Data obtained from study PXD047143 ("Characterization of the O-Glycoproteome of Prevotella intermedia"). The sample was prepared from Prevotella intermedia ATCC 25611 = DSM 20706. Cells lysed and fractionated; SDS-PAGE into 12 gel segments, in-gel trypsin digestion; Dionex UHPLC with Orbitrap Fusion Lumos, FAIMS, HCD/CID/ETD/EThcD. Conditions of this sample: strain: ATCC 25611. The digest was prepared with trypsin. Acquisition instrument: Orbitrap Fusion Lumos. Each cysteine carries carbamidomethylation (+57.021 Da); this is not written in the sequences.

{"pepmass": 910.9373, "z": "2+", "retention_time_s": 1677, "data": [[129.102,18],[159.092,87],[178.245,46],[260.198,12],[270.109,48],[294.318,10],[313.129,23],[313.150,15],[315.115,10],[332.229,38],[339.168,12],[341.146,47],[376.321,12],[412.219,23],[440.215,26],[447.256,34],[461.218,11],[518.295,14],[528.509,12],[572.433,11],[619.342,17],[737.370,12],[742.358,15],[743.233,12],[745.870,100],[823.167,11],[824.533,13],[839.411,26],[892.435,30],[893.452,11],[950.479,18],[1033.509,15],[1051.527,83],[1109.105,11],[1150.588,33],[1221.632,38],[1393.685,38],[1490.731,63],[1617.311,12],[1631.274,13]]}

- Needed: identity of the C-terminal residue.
  Lysine, written K.

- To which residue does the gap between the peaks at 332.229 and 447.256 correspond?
  The match is asparagine (N) with deamidation: gap 115.027, residue mass 115.027.

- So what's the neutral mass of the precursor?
  1819.860 Da, from (m/z − 1.00728) × 2.

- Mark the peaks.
  y(3) +GKK at 332.229, y(4) +N[+0.9840] at 447.256, y(5) +A at 518.295, y(6) +T at 619.342, y(9) +TTE at 950.479, y(10) +T at 1051.527, y(11) +V at 1150.588, y(12) +A at 1221.632, y(14) +GD at 1393.685, y(15) +P at 1490.731, y(15)^2 at 745.870, y(1)-H2O at 129.102, y(10)-H2O at 1033.509, b(3)-H2O at 313.129, int. PGD at 270.109, int. PGDA at 341.146, int. PGDAV at 440.215, imm(W) at 159.092

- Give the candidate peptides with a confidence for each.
  - GSWPGDAVTTTETAN[+0.9840]GKK 99%

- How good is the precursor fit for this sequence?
  +0.7 ppm, based on a calculated m/z of 910.9367.

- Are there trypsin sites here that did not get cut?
  1, C-terminal to K17.

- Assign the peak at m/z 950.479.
  The ion y(9) gives the peak at m/z 950.479; it corresponds to the last 9 residues (TTETANGKK), charge 1+.